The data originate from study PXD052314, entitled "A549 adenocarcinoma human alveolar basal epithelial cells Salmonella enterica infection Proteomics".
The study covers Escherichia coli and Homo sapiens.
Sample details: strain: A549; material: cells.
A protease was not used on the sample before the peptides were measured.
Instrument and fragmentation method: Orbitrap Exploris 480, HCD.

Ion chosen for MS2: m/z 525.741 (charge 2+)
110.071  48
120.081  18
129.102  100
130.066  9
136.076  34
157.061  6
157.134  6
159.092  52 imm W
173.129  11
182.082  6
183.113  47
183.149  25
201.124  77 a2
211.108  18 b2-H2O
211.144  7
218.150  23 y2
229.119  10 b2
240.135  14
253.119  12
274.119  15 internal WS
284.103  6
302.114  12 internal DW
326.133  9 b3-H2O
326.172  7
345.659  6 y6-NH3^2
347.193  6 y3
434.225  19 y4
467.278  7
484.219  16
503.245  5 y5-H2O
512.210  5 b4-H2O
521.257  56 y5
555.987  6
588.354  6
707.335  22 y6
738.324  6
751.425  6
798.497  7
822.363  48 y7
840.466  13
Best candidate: EVDWSSEKA (firm, 99%)
PTMs: none
Formula: C45H67N11O18
Monoisotopic mass: 1049.4666 Da
From protein: SUMO-activating enzyme subunit 1 (SAE1, Q9UBE0)
Species: Homo sapiens